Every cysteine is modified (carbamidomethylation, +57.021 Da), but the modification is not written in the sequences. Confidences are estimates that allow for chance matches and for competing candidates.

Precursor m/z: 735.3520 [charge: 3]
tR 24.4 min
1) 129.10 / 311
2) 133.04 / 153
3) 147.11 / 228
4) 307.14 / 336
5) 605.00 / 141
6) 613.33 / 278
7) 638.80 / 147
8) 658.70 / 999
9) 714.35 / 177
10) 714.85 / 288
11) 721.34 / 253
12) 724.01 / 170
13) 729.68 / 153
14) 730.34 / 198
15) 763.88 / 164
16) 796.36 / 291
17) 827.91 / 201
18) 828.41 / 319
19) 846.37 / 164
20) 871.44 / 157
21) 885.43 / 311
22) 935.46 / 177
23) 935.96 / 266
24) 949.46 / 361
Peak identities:
147.11	y1 +K
307.14	y2 +C
638.80	y10^2+
796.36	y12^2+ +WE
613.33	b5
714.35	b11^2+
763.88	b12^2+ +V
827.91	b13^2+ +Q
949.46	b15^2+ +NE
129.10	y1-H2O
729.68	precursor-NH3^3+
133.04	immonium C(cam)
714.85	b11^2+ isotope
828.41	b13^2+ isotope
Best match: LRLDDWELRDDVQNECK, 90%
Formula: C92H146N28O33S | Calculated mass: 2203.0328 Da | Explained intensity: 55% | Order not shown by the fragments: L1-D5, W6-E7, L8-D11, N14-E15

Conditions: The sample: material: biological traces on historical clothing; extract: SDS-PAGE single band, trypsin digest. Proteolysis: trypsin. Mass spectrometer: Orbitrap Astral.